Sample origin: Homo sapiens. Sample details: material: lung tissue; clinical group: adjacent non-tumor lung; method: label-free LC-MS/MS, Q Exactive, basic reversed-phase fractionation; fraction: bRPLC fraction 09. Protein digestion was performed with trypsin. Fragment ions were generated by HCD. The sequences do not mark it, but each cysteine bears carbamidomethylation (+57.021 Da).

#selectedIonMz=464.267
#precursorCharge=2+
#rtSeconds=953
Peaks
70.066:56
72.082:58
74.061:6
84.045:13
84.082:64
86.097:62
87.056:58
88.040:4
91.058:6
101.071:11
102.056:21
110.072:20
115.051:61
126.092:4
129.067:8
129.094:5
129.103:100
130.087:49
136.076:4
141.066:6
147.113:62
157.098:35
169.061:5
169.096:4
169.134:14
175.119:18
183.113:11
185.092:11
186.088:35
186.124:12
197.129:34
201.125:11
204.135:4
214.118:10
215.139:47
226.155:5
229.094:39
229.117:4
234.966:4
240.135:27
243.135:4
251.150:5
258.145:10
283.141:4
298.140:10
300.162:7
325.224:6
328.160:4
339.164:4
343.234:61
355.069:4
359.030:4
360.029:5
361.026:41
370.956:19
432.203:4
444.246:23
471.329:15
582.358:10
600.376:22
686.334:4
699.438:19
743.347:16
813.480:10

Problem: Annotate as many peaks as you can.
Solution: 147.113 = y1+ +K, 343.234 = y3+ +PV, 471.329 = y4+ +K, 600.376 = y5+ +E, 699.438 = y6+ +V, 813.480 = y7+ +N, 115.051 = b1+ +(+43.01)-A, 229.094 = b2+ +N, 328.160 = b3+ +V, 129.103 = y1-H2O+, 130.087 = y1-NH3+, 325.224 = y3-H2O+, 582.358 = y5-H2O+, 87.056 = a1+, 300.162 = a3+, 169.134 = internal-PV-CO, 186.124 = internal-NV-CO, 197.129 = internal-PV, 201.125 = internal-VE-CO, 214.118 = internal-NV, 226.155 = internal-KP, 229.117 = internal-VE, 240.135 = internal-EK-H2O, 258.145 = internal-EK, 70.066 = immonium P, 72.082 = immonium V, 84.045 = immonium E-H2O, 84.082 = immonium K-NH3, 102.056 = immonium E

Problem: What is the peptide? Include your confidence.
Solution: {"(+43.01)-ANVEKPVK": "very high"}

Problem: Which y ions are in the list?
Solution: y1, y3, y4, y5, y6 and y7.

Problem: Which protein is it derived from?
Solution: Golgi reassembly-stacking protein 1 (GORASP1, Q9BQQ3), residues 61 to 68; it is shared, with other genes numbering 1.

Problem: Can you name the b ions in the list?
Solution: b1, b2 and b3.